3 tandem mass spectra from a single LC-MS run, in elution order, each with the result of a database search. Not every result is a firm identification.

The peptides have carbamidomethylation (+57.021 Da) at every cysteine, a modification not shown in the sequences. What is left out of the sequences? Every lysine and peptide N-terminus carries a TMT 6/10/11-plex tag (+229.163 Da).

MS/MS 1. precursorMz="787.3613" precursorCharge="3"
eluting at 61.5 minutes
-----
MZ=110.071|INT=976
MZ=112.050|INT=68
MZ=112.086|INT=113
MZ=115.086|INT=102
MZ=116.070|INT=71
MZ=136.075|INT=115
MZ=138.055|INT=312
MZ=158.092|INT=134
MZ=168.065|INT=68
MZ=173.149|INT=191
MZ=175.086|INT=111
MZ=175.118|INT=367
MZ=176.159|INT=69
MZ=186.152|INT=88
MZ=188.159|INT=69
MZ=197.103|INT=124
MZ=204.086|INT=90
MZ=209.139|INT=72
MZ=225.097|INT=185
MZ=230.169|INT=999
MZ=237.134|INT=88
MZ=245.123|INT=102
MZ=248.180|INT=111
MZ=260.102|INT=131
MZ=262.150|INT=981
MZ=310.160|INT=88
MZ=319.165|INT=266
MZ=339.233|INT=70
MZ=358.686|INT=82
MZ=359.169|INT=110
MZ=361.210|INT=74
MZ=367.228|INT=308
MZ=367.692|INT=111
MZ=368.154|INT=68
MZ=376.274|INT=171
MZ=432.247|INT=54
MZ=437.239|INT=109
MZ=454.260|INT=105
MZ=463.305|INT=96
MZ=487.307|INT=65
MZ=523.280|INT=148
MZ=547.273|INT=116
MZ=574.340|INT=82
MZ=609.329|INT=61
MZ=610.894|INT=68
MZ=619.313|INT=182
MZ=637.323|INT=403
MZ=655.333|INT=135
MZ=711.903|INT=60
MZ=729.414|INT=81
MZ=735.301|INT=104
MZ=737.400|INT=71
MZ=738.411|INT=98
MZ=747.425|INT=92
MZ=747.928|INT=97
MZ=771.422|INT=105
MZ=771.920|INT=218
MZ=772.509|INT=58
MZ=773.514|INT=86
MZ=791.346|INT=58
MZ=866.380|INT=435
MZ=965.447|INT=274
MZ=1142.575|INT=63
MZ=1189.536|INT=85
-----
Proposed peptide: HSS[Phospho]NPPLESHVGWVM[Oxidation]DSR (confidence 95%)
Calculated mass: 2359.0619 Da
Mass error: +0.1 ppm
Annotated peaks:
-----
MZ=110.071|INT=976 [Imm-H]
MZ=112.050|INT=68 [unknown]
MZ=112.086|INT=113 [Imm-R-NH3]
MZ=115.086|INT=102 [unknown]
MZ=116.070|INT=71 [unknown]
MZ=136.075|INT=115 [unknown]
MZ=138.055|INT=312 [unknown]
MZ=158.092|INT=134 [y1-NH3]
MZ=168.065|INT=68 [unknown]
MZ=173.149|INT=191 [unknown]
MZ=175.086|INT=111 [unknown]
MZ=175.118|INT=367 [y1]
MZ=176.159|INT=69 [unknown]
MZ=186.152|INT=88 [unknown]
MZ=188.159|INT=69 [unknown]
MZ=197.103|INT=124 [internal-SH-CO]
MZ=204.086|INT=90 [unknown]
MZ=209.139|INT=72 [internal-HV-CO]
MZ=225.097|INT=185 [internal-SH]
MZ=230.169|INT=999 [whole tag]
MZ=237.134|INT=88 [internal-HV]
MZ=245.123|INT=102 [y2-NH3]
MZ=248.180|INT=111 [unknown]
MZ=260.102|INT=131 [unknown]
MZ=262.150|INT=981 [y2]
MZ=310.160|INT=88 [unknown]
MZ=319.165|INT=266 [b4-H3PO4 2+]
MZ=339.233|INT=70 [a1]
MZ=358.686|INT=82 [unknown]
MZ=359.169|INT=110 [y3-H2O]
MZ=361.210|INT=74 [unknown]
MZ=367.228|INT=308 [b1]
MZ=367.692|INT=111 [b5-H3PO4 2+]
MZ=368.154|INT=68 [b4 2+]
MZ=376.274|INT=171 [unknown]
MZ=432.247|INT=54 [unknown]
MZ=437.239|INT=109 [internal-PPLE]
MZ=454.260|INT=105 [b2]
MZ=463.305|INT=96 [unknown]
MZ=487.307|INT=65 [unknown]
MZ=523.280|INT=148 [b3-H3PO4]
MZ=547.273|INT=116 [unknown]
MZ=574.340|INT=82 [unknown]
MZ=609.329|INT=61 [unknown]
MZ=610.894|INT=68 [unknown]
MZ=619.313|INT=182 [unknown]
MZ=637.323|INT=403 [b4-H3PO4]
MZ=655.333|INT=135 [unknown]
MZ=711.903|INT=60 [unknown]
MZ=729.414|INT=81 [unknown]
MZ=735.301|INT=104 [b4]
MZ=737.400|INT=71 [unknown]
MZ=738.411|INT=98 [unknown]
MZ=747.425|INT=92 [unknown]
MZ=747.928|INT=97 [unknown]
MZ=771.422|INT=105 [unknown]
MZ=771.920|INT=218 [unknown]
MZ=772.509|INT=58 [unknown]
MZ=773.514|INT=86 [unknown]
MZ=791.346|INT=58 [y6-H2O]
MZ=866.380|INT=435 [y7]
MZ=965.447|INT=274 [y8]
MZ=1142.575|INT=63 [unknown]
MZ=1189.536|INT=85 [y10]
-----

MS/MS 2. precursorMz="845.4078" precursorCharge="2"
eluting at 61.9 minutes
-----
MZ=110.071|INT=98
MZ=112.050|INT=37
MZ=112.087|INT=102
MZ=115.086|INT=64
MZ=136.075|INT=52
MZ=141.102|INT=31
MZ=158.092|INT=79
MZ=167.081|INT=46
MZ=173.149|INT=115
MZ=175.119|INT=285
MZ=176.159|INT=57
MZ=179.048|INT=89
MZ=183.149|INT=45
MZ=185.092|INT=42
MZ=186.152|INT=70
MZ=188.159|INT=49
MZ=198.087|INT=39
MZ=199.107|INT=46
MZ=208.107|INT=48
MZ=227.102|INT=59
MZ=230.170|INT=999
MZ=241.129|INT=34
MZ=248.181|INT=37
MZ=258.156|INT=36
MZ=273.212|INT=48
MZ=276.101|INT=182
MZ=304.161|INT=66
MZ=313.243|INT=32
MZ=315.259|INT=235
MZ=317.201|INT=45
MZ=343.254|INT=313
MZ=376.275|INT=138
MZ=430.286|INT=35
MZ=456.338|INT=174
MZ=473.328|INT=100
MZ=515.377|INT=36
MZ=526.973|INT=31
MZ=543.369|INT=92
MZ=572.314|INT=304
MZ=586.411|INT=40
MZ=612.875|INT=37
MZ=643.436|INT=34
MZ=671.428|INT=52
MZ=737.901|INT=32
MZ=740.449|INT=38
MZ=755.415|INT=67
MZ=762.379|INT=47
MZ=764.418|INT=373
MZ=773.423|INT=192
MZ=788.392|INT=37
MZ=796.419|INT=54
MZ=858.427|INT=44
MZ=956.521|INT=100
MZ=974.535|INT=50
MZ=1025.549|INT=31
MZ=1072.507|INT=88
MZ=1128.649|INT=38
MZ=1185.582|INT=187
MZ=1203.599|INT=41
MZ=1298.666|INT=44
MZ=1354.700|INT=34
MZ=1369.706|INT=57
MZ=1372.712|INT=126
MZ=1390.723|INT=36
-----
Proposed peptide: ILSQSTDS[Phospho]LNM[Oxidation]R (confidence 70%); ILSQS[Phospho]TDSLNM[Oxidation]R (confidence 15%); ILSQST[Phospho]DSLNM[Oxidation]R (confidence 10%)
Annotated peaks for the first candidate:
-----
MZ=110.071|INT=98 [unknown]
MZ=112.050|INT=37 [unknown]
MZ=112.087|INT=102 [Imm-R-NH3]
MZ=115.086|INT=64 [unknown]
MZ=136.075|INT=52 [unknown]
MZ=141.102|INT=31 [unknown]
MZ=158.092|INT=79 [y1-NH3]
MZ=167.081|INT=46 [unknown]
MZ=173.149|INT=115 [unknown]
MZ=175.119|INT=285 [y1]
MZ=176.159|INT=57 [unknown]
MZ=179.048|INT=89 [unknown]
MZ=183.149|INT=45 [unknown]
MZ=185.092|INT=42 [unknown]
MZ=186.152|INT=70 [unknown]
MZ=188.159|INT=49 [unknown]
MZ=198.087|INT=39 [unknown]
MZ=199.107|INT=46 [unknown]
MZ=208.107|INT=48 [unknown]
MZ=227.102|INT=59 [unknown]
MZ=230.170|INT=999 [whole tag]
MZ=241.129|INT=34 [unknown]
MZ=248.181|INT=37 [unknown]
MZ=258.156|INT=36 [y2-CH4SO]
MZ=273.212|INT=48 [unknown]
MZ=276.101|INT=182 [unknown]
MZ=304.161|INT=66 [unknown]
MZ=313.243|INT=32 [unknown]
MZ=315.259|INT=235 [a1]
MZ=317.201|INT=45 [unknown]
MZ=343.254|INT=313 [b1]
MZ=376.275|INT=138 [unknown]
MZ=430.286|INT=35 [unknown]
MZ=456.338|INT=174 [b2]
MZ=473.328|INT=100 [unknown]
MZ=515.377|INT=36 [a3]
MZ=526.973|INT=31 [unknown]
MZ=543.369|INT=92 [b3]
MZ=572.314|INT=304 [unknown]
MZ=586.411|INT=40 [unknown]
MZ=612.875|INT=37 [unknown]
MZ=643.436|INT=34 [a4]
MZ=671.428|INT=52 [b4]
MZ=737.901|INT=32 [unknown]
MZ=740.449|INT=38 [b5-H2O]
MZ=755.415|INT=67 [unknown]
MZ=762.379|INT=47 [unknown]
MZ=764.418|INT=373 [unknown]
MZ=773.423|INT=192 [unknown]
MZ=788.392|INT=37 [unknown]
MZ=796.419|INT=54 [precursor-H3PO4 2+]
MZ=858.427|INT=44 [unknown]
MZ=956.521|INT=100 [b7-H2O]
MZ=974.535|INT=50 [b7]
MZ=1025.549|INT=31 [unknown]
MZ=1072.507|INT=88 [unknown]
MZ=1128.649|INT=38 [unknown]
MZ=1185.582|INT=187 [unknown]
MZ=1203.599|INT=41 [unknown]
MZ=1298.666|INT=44 [unknown]
MZ=1354.700|INT=34 [unknown]
MZ=1369.706|INT=57 [unknown]
MZ=1372.712|INT=126 [unknown]
MZ=1390.723|INT=36 [unknown]
-----

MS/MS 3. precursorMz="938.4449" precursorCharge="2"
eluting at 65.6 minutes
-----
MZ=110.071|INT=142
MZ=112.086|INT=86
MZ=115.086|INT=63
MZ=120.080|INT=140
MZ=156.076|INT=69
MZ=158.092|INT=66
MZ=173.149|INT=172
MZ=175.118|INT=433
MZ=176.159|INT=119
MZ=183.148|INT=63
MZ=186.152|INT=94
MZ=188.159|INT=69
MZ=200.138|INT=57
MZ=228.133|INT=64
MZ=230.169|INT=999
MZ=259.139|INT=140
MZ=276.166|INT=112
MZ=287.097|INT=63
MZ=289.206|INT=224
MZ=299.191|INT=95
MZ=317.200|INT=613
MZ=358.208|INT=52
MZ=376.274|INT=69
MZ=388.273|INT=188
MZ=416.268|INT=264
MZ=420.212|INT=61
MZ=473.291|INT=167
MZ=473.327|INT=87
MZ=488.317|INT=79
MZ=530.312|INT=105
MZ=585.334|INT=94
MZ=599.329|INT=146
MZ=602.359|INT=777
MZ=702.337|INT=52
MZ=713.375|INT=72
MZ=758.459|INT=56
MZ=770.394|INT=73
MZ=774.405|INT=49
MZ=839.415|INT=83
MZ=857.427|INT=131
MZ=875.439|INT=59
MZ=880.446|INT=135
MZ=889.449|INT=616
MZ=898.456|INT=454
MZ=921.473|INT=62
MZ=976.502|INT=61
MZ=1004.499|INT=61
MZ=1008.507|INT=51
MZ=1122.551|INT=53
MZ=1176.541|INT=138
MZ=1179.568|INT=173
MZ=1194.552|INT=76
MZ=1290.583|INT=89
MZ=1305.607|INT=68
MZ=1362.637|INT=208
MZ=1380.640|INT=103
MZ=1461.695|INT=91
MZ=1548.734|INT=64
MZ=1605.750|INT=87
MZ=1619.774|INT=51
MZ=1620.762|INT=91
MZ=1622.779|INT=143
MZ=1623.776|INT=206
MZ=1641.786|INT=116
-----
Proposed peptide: SVGGS[Phospho]GGGSFGDNLVTR (confidence 99%)
Calculated mass: 1874.8727 Da
Mass error: +1.4 ppm
Annotated peaks:
-----
MZ=110.071|INT=142 [unknown]
MZ=112.086|INT=86 [Imm-R-NH3]
MZ=115.086|INT=63 [unknown]
MZ=120.080|INT=140 [Imm-F]
MZ=156.076|INT=69 [unknown]
MZ=158.092|INT=66 [y1-NH3]
MZ=173.149|INT=172 [unknown]
MZ=175.118|INT=433 [y1]
MZ=176.159|INT=119 [unknown]
MZ=183.148|INT=63 [unknown]
MZ=186.152|INT=94 [unknown]
MZ=188.159|INT=69 [unknown]
MZ=200.138|INT=57 [internal-NL-CO]
MZ=228.133|INT=64 [internal-NL]
MZ=230.169|INT=999 [whole tag]
MZ=259.139|INT=140 [y2-NH3]
MZ=276.166|INT=112 [y2]
MZ=287.097|INT=63 [internal-GDN]
MZ=289.206|INT=224 [a1]
MZ=299.191|INT=95 [unknown]
MZ=317.200|INT=613 [b1]
MZ=358.208|INT=52 [y3-NH3]
MZ=376.274|INT=69 [unknown]
MZ=388.273|INT=188 [a2]
MZ=416.268|INT=264 [b2]
MZ=420.212|INT=61 [unknown]
MZ=473.291|INT=167 [b3]
MZ=473.327|INT=87 [unknown]
MZ=488.317|INT=79 [y4]
MZ=530.312|INT=105 [b4]
MZ=585.334|INT=94 [y5-NH3]
MZ=599.329|INT=146 [b5-H3PO4]
MZ=602.359|INT=777 [y5]
MZ=702.337|INT=52 [unknown]
MZ=713.375|INT=72 [b7-H3PO4]
MZ=758.459|INT=56 [unknown]
MZ=770.394|INT=73 [b8-H3PO4]
MZ=774.405|INT=49 [y7]
MZ=839.415|INT=83 [unknown]
MZ=857.427|INT=131 [b9-H3PO4]
MZ=875.439|INT=59 [unknown]
MZ=880.446|INT=135 [unknown]
MZ=889.449|INT=616 [precursor-H3PO4 2+]
MZ=898.456|INT=454 [unknown]
MZ=921.473|INT=62 [y8]
MZ=976.502|INT=61 [unknown]
MZ=1004.499|INT=61 [b10-H3PO4]
MZ=1008.507|INT=51 [y9]
MZ=1122.551|INT=53 [y11]
MZ=1176.541|INT=138 [b12-H3PO4]
MZ=1179.568|INT=173 [y12]
MZ=1194.552|INT=76 [unknown]
MZ=1290.583|INT=89 [b13-H3PO4]
MZ=1305.607|INT=68 [y14-H3PO4]
MZ=1362.637|INT=208 [y15-H3PO4]
MZ=1380.640|INT=103 [unknown]
MZ=1461.695|INT=91 [y16-H3PO4]
MZ=1548.734|INT=64 [unknown]
MZ=1605.750|INT=87 [unknown]
MZ=1619.774|INT=51 [unknown]
MZ=1620.762|INT=91 [unknown]
MZ=1622.779|INT=143 [unknown]
MZ=1623.776|INT=206 [unknown]
MZ=1641.786|INT=116 [unknown]
-----

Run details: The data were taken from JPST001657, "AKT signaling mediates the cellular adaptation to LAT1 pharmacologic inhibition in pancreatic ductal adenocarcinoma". The sample was obtained from Homo sapiens. The proteins had been digested by trypsin. The instrument in this experiment was Q Exactive.